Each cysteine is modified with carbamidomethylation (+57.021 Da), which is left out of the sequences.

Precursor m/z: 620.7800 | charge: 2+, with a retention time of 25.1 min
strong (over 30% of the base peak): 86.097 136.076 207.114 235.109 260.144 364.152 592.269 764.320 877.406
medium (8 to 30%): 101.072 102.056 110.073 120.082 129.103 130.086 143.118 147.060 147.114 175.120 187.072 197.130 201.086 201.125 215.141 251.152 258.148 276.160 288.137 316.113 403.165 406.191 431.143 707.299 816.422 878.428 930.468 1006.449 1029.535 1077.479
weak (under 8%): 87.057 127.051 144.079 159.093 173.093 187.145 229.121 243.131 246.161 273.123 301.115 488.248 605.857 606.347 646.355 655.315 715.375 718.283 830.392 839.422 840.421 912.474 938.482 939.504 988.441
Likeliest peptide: YAELGDWCAR
Confidence in the match: 0.99
Calculated monoisotopic mass: 1239.5343 Da; Explained intensity: 55%; Bond coverage: 9 of 9; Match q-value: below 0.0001; Protein: N-acylglucosamine 2-epimerase (RENBP, P51606); Measured neutral mass: 1239.545 Da; Residues the ladder does not order: none
Fragment assignments:
136.08 imm. Y
86.10 imm. L/I
235.11 b2
764.32 y6
207.11 a2
592.27 y4
877.41 y7
364.15 b3
1006.45 y8
175.12 y1
102.06 imm. E
1077.48 y9
707.30 y5
406.19 y3
159.09 imm. W
988.44 y8-H2O
246.16 y2

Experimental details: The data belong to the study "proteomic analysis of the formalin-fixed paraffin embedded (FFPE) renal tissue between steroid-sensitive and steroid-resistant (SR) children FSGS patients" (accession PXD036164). Sample from Homo sapiens. Sample conditions: material: kidney biopsy, formalin-fixed paraffin-embedded; clinical group: focal segmental glomerulosclerosis (children). The enzyme used for digestion was trypsin. The instrument in this experiment was Q Exactive HF; ions were fragmented by HCD.